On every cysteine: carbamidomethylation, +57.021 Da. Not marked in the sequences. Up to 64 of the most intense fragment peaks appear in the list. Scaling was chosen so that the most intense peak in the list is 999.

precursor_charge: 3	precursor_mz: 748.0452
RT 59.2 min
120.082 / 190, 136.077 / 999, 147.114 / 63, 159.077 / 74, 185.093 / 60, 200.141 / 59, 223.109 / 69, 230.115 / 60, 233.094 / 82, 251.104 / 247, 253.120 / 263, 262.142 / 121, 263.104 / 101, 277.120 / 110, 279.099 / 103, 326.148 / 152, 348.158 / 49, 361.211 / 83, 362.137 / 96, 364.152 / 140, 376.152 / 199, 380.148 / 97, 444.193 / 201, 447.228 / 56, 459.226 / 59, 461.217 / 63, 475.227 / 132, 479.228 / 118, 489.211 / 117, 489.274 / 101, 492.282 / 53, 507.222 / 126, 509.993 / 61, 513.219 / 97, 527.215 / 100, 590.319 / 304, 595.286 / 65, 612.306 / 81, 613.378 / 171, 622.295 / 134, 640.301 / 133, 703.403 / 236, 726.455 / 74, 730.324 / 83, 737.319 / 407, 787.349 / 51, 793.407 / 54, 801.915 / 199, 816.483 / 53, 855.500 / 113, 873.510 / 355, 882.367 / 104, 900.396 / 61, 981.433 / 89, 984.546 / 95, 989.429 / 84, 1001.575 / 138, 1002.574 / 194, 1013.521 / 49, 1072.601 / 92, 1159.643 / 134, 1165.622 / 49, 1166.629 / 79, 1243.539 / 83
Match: YSEFLPSMQSAQGLITQVDK
Confidence: very strong
Modifications: none
Formula: C99H156N24O33S
Precursor error: +6.7 ppm
Explained intensity: 60%
Protein's organism: Homo sapiens
Fragment matches:
120.082 → immonium F
136.077 → immonium Y
147.114 → y1
159.077 → internal SA
185.093 → internal PS
223.109 → a2
230.115 → internal TQ
233.094 → b2-H2O
251.104 → b2
262.142 → y2
277.120 → internal EF
361.211 → y3
362.137 → b3-H2O
364.152 → internal SEF
380.148 → b3
444.193 → internal PSMQ
489.274 → y4
492.282 → y9-H2O++
527.215 → b4
590.319 → y5
612.306 → a5
622.295 → b5-H2O
640.301 → b5
703.403 → y6
793.407 → y15-NH3++
801.915 → y15++
816.483 → y7
855.500 → y8-H2O
873.510 → y8
984.546 → y9-NH3
1001.575 → y9
1072.601 → y10
1159.643 → y11

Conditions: Biological source: Homo sapiens. The sample was digested using trypsin. Fragmentation mode: HCD.